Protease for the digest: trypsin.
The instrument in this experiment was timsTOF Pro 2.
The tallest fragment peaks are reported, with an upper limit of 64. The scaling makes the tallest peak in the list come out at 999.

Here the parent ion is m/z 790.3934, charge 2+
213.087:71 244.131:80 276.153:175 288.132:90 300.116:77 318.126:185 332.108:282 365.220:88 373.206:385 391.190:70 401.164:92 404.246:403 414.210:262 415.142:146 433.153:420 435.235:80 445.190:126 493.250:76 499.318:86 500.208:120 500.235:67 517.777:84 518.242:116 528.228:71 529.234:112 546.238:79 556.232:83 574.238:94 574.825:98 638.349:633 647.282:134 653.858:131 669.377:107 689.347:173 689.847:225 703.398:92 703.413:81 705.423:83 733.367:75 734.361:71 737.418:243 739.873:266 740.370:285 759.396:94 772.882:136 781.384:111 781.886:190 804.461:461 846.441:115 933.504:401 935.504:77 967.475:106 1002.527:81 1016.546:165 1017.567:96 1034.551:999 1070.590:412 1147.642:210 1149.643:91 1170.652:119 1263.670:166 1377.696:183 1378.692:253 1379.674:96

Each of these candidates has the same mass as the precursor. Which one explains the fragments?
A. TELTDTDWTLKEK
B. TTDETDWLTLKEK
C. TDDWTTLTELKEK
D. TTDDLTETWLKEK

Option: D; peptide: TTDDLTETWLKEK.

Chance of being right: 99%
Fragment ions: 276.15 -> y2 +EK; 404.25 -> y3 +K; 703.41 -> y5 +WL; 804.46 -> y6 +T; 933.50 -> y7 +E; 1034.55 -> y8 +T; 517.78 -> y8++; 1147.64 -> y9 +L; 1377.70 -> y11 +DD; 689.35 -> y11++; 739.87 -> y12++ +T; 318.13 -> b3 +TTD; 433.15 -> b4 +D; 546.24 -> b5 +L; 647.28 -> b6 +T; 499.32 -> y4-H2O; 1016.55 -> y8-H2O; 300.12 -> b3-H2O; 415.14 -> b4-H2O; 528.23 -> b5-H2O; 518.24 -> a5; 781.38 -> precursor-H2O++; 781.89 -> precursor-NH3++; 288.13 -> TW internal; 332.11 -> TDD internal; 445.19 -> TDDL internal; 689.85 -> y11++ isotope; 740.37 -> y12++ isotope; 1378.69 -> y11 isotope